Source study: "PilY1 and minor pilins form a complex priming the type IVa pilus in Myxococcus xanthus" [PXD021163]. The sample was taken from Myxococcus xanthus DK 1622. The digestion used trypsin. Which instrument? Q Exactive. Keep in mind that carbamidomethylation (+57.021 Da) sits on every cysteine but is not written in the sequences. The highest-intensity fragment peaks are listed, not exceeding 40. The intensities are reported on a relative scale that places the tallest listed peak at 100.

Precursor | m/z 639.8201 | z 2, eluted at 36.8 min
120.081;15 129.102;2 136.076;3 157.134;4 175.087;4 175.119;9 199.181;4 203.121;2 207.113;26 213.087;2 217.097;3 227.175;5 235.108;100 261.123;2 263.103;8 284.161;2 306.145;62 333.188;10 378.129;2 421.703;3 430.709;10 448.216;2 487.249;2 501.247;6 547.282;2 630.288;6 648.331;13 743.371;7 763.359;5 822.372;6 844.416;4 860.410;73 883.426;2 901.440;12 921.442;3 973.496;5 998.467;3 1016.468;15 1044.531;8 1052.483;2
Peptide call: SFALPDTVDASR (high, 99%)
Modified residues: none
Molecular formula: C55H87N15O20
Matched intensity: 77%
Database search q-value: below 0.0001
From protein: Heat shock protein, HSP20 family (MXAN_1092, Q1DDC1)
Protein positions: 105-116
Species: Myxococcus xanthus
Fragment ions: 175.119 (y1) | 333.188 (y3) | 448.216 (y4) | 547.282 (y5) | 648.331 (y6) | 763.359 (y7) | 860.410 (y8) | 430.709 (y8++) | 973.496 (y9) | 487.249 (y9++) | 1044.531 (y10) | 235.108 (b2) | 306.145 (b3) | 421.703 (y8-H2O++) | 217.097 (b2-H2O) | 207.113 (a2) | 213.087 (internal PD) | 120.081 (F immonium)